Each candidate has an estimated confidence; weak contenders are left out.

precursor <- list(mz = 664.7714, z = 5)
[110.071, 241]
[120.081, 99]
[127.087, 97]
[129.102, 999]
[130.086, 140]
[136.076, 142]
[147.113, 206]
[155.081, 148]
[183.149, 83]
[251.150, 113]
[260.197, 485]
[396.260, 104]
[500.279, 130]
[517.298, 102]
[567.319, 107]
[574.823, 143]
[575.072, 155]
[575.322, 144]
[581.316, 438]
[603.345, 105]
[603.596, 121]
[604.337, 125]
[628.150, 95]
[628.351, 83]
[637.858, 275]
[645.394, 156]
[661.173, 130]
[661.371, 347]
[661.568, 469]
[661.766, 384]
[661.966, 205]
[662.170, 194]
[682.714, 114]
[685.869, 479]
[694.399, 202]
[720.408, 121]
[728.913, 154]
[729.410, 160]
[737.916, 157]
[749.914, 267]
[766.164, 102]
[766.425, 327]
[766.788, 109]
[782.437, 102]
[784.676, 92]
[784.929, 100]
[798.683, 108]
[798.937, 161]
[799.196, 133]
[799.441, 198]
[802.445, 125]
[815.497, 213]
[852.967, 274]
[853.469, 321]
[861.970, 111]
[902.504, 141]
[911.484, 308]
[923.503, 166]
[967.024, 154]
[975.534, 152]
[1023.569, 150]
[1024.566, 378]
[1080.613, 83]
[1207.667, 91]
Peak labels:
y1 147.11
y2 260.20
y4 517.30
y5 645.39
y7 815.50
y10 1207.67
y10++ 604.34
y11++ 685.87
y12++ 749.91
y12+++ 500.28
y15++ 923.50
y16++ 967.02
y17++ 1023.57
y17+++ 682.71
y18+++ 720.41
y25+++ 975.53
b4 396.26
b8 782.44
b9 911.48
b10 1024.57
b11++ 581.32
b12++ 637.86
b13++ 694.40
b14++ 737.92
b16++ 861.97
y1-H2O 129.10
y1-NH3 130.09
b14-H2O++ 728.91
b14-NH3++ 729.41
b15-H2O++ 802.45
b16-H2O++ 852.97
b17-H2O++ 902.50
precursor-H2O^5 661.17
precursor-NH3^5 661.37
internal GP-CO 127.09
internal GP 155.08
internal LH 251.15
immonium H 110.07
immonium F 120.08
immonium Y 136.08
precursor-NH3^5 isotope 661.57
precursor-NH3^5 2nd isotope 661.77
precursor-NH3^5 3rd isotope 661.97
b16-H2O++ isotope 853.47
Peptide call: KGPLGVTEELHIISFTVKYTYQGLKQELK
Confidence: 99%
PTMs: none | Chemical formula: C154H247N37O44 | Calculated mass: 3318.8228 Da | Error: -0.6 ppm | Explained intensity: 79% | Bonds covered: 17 of 28

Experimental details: Species: Homo sapiens. Ion dissociation was performed by HCD.